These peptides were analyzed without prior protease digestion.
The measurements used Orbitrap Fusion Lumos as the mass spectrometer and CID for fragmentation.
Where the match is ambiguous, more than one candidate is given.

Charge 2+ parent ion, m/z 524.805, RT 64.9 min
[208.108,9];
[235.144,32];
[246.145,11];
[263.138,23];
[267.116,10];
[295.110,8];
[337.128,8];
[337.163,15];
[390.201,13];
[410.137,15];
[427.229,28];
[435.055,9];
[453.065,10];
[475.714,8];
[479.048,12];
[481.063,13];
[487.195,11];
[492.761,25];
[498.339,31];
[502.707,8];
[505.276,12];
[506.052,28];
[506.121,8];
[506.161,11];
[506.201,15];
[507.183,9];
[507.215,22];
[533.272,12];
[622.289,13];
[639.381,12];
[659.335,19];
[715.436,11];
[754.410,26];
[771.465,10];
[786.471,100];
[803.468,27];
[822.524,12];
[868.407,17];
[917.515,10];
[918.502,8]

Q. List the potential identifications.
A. VYADKLLNI
Chance of being right: 0.95

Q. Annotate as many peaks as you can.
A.
235.144: a2
246.145: y2
263.138: b2
715.436: y6
786.471: y7
803.468: b7
917.515: b8
Probable second peptide in the scan: M(ox)FDIVGTHL, 2+, precursor 524.76. Ions: b2 295.110, b3 410.137, y4 427.229, b5 622.289, y6 639.381, y7 754.410